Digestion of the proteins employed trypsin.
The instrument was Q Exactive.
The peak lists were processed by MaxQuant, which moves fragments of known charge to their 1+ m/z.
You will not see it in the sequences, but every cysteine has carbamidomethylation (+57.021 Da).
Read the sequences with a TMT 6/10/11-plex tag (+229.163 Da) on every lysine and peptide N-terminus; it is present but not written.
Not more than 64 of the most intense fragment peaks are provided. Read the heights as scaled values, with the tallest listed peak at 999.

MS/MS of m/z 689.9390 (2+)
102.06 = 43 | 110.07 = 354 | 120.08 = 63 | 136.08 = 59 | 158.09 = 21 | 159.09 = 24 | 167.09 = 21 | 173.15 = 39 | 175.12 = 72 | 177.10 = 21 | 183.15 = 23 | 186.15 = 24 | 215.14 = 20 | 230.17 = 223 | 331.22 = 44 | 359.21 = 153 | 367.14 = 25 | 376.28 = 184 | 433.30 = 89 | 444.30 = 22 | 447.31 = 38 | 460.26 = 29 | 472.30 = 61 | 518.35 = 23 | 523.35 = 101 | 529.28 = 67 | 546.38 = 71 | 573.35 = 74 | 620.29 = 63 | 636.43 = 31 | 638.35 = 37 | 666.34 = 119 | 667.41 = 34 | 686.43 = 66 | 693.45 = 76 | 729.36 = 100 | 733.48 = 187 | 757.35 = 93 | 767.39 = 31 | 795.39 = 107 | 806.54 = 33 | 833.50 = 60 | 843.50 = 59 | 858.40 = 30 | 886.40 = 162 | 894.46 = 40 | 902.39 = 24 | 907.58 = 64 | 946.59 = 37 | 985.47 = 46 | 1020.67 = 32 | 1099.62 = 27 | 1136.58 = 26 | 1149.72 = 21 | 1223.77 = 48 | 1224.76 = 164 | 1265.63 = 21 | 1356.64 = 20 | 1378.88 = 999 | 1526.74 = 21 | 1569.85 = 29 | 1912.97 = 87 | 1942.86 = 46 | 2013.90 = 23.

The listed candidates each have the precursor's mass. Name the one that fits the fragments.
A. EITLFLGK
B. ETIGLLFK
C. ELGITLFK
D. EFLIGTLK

Answer: A
Matched ions (b and y): 13 for A, 8 for B, 7 for C and 3 for D.

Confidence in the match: very strong, 99%
Peak annotations: 102.06 (immonium E), 120.08 (immonium F), 230.17 (whole tag), 331.22 (a(1)), 359.21 (b(1)), 376.28 (y(1)), 433.30 (y(2)), 444.30 (a(2)), 472.30 (b(2)), 546.38 (y(3)), 573.35 (b(3)), 686.43 (b(4)), 693.45 (y(4)), 806.54 (y(5)), 833.50 (b(5)), 907.58 (y(6)), 946.59 (b(6)), 1020.67 (y(7)), 1378.88 (precursor)